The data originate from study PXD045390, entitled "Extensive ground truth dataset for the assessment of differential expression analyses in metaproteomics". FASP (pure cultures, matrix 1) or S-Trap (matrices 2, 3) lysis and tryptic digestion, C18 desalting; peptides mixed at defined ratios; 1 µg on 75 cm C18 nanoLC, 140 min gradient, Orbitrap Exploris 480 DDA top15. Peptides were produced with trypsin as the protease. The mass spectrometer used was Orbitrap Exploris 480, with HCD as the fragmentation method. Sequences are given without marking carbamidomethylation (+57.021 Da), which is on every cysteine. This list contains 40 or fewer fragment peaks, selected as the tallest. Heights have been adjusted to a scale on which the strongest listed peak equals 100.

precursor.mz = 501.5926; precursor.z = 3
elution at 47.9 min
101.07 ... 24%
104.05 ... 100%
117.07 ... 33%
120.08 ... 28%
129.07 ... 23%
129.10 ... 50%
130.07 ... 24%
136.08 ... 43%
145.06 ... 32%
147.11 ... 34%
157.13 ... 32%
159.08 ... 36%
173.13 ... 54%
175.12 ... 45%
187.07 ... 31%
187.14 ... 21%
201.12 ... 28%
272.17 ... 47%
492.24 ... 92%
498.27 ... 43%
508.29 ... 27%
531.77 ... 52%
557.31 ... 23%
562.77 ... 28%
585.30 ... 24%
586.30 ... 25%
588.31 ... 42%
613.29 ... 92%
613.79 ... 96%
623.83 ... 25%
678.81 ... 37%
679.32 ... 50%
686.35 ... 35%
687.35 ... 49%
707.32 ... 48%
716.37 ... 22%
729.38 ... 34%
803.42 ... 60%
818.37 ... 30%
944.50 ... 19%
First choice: AGDTTISKPEDIAGK
Assignment confidence: strong
Chemical formula: C63H107N17O25
Calculated mass: 1501.7624 Da
Explained intensity: 18%
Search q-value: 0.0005
Neutral mass: 1501.756 Da
Peak labels:
492.24	b10-NH3²⁺
129.10	y1-H2O
147.11	y1
729.38	y7
101.07	a2
129.07	b2
716.37	y14²⁺
944.50	y9